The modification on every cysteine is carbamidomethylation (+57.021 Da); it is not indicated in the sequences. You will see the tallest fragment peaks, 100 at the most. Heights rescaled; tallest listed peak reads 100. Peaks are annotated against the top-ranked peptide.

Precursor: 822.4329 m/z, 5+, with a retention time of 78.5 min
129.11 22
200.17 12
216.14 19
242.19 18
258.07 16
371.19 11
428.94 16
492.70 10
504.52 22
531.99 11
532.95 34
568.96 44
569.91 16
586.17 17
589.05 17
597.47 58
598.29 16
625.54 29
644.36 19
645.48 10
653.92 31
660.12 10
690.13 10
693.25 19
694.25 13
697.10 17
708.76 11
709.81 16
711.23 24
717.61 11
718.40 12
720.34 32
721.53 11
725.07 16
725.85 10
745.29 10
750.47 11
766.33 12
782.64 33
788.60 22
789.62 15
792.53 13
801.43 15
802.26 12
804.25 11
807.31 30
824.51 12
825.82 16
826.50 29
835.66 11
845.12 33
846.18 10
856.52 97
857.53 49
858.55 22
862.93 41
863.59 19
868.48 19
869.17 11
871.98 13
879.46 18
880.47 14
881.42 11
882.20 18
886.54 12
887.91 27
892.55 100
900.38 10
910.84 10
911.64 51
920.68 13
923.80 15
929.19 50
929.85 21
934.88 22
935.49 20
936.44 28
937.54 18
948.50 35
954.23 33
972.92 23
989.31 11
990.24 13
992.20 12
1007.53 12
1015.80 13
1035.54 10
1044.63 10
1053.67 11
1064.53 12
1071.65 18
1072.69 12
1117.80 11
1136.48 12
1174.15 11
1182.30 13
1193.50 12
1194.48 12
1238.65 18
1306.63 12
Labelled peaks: none made
Putative peptide: no peptide assigned
Precursor neutral mass: 4107.128 Da

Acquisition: Sample species: Homo sapiens. Conditions of this sample: strain: HEK293T; material: cells; treatment: biotin; extract: streptavidin pull-down of biotinylated proteins. Proteolysis: trypsin. Fragmentation was carried out by HCD, with Orbitrap Fusion as the instrument. Fragments were measured at unit resolution, so match them within 0.5 m/z.